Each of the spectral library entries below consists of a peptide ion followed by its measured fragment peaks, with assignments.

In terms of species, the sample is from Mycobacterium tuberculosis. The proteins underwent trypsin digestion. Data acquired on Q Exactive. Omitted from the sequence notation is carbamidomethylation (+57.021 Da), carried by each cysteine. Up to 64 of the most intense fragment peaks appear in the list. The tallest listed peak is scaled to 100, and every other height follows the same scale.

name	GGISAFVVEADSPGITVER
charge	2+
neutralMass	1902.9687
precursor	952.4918
1) 120.082, 11% imm F
2) 143.118, 8%
3) 175.118, 30% y1
4) 197.814, 8%
5) 201.123, 9% internal IS
6) 255.106, 10%
7) 273.120, 13%
8) 273.158, 9%
9) 288.132, 15%
10) 304.162, 9% y2
11) 306.147, 18%
12) 315.163, 13% b4
13) 318.182, 7% internal AFV
14) 340.199, 13%
15) 358.210, 10% a5
16) 368.189, 10% b5-H2O
17) 374.208, 14%
18) 386.200, 18% b5
19) 402.177, 28%
20) 405.216, 9%
21) 420.190, 10%
22) 440.254, 9%
23) 501.246, 18%
24) 504.283, 28% y4
25) 505.270, 17%
26) 519.259, 9%
27) 533.268, 23% b6
28) 587.323, 11%
29) 600.309, 9%
30) 614.318, 12% b7-H2O
31) 691.486, 11%
32) 771.434, 36% y7
33) 858.463, 100% y8
34) 973.478, 37% y9
35) 1044.545, 56% y10
36) 1045.514, 21%
37) 1155.559, 11% y11-H2O
38) 1173.577, 76% y11
39) 1174.557, 30%
40) 1272.664, 96% y12
41) 1272.947, 14%
42) 1273.649, 58%
43) 1371.733, 46% y13
44) 1372.700, 32%
45) 1518.763, 26% y14
Posterior probability: 99%

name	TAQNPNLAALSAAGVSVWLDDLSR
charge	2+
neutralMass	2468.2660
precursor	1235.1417
1) 158.094, 7% y1-NH3
2) 173.093, 8% b2
3) 175.118, 22% y1
4) 195.077, 8%
5) 212.102, 33% internal NP
6) 226.082, 10%
7) 243.110, 20% internal QN
8) 262.152, 18% y2
9) 301.149, 12% b3
10) 309.119, 7%
11) 314.145, 8% internal AQN
12) 325.187, 34% internal PNL
13) 375.236, 54% y3
14) 379.200, 7%
15) 396.226, 18% internal PNLA
16) 398.164, 9% b4-NH3
17) 415.196, 19% b4
18) 439.224, 10%
19) 467.260, 21% internal PNLAA
20) 490.263, 56% y4
21) 550.269, 11%
22) 580.341, 10%
23) 581.303, 7%
24) 604.276, 8%
25) 605.282, 22% y5
26) 609.266, 18% b6-NH3
27) 621.292, 8%
28) 626.293, 8% b6
29) 704.331, 8%
30) 718.380, 22% y6
31) 722.349, 21% b7-NH3
32) 739.381, 11% b7
33) 793.390, 17% b8-NH3
34) 810.404, 12% b8
35) 847.388, 7%
36) 863.422, 10% b9-H2O
37) 864.403, 9%
38) 889.207, 7%
39) 904.461, 44% y7
40) 905.453, 9%
41) 994.509, 11%
42) 1003.526, 14% y8
43) 1090.547, 57% y9
44) 1189.610, 13% y10
45) 1246.639, 67% y11
46) 1317.692, 56% y12
47) 1318.656, 31%
48) 1319.688, 8%
49) 1388.726, 42% y13
50) 1475.735, 100% y14
51) 1476.766, 68%
52) 1477.738, 23%
53) 1574.854, 7%
54) 1576.802, 9%
55) 1588.844, 55% y15
56) 1590.808, 11%
57) 1659.878, 80% y16
58) 1730.908, 81% y17
59) 1844.000, 15% y18
60) 1958.011, 11% y19
61) 2055.096, 31% y20
62) 2056.071, 29%
63) 2057.049, 7%
64) 2383.696, 7%
Posterior probability: 99%

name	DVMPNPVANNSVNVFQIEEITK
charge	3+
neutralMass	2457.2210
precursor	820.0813
1) 104.053, 26% imm M
2) 113.782, 9%
3) 120.081, 29% imm F
4) 121.442, 9%
5) 129.102, 9% y1-H2O
6) 147.113, 20% y1
7) 169.098, 18%
8) 169.133, 12%
9) 186.125, 25% internal VN-CO
10) 187.107, 89% a2
11) 212.102, 68% internal PN
12) 214.119, 26% internal VN
13) 215.102, 100% b2
14) 248.160, 31% y2
15) 276.134, 21% internal FQ
16) 301.126, 13%
17) 309.154, 15% internal PNP
18) 361.242, 9% y3
19) 372.180, 12%
20) 380.232, 13%
21) 408.227, 27% internal PNPV
22) 482.625, 8%
23) 490.284, 17% y4
24) 496.247, 12%
25) 500.235, 9% internal QIEE
26) 566.254, 10%
27) 619.334, 28% y5
28) 732.415, 33% y6
29) 753.368, 11% b7
30) 796.396, 14%
31) 843.455, 10% y7-NH3
32) 844.429, 12% y15-H2O++
33) 860.460, 23% y7
34) 887.472, 13%
35) 890.403, 9%
36) 1007.534, 75% y8
37) 1106.568, 9%
38) 1107.596, 12%
39) 1220.670, 41% y10
40) 1221.648, 28%
41) 1355.339, 11%
42) 2385.193, 11%
Posterior probability: 99%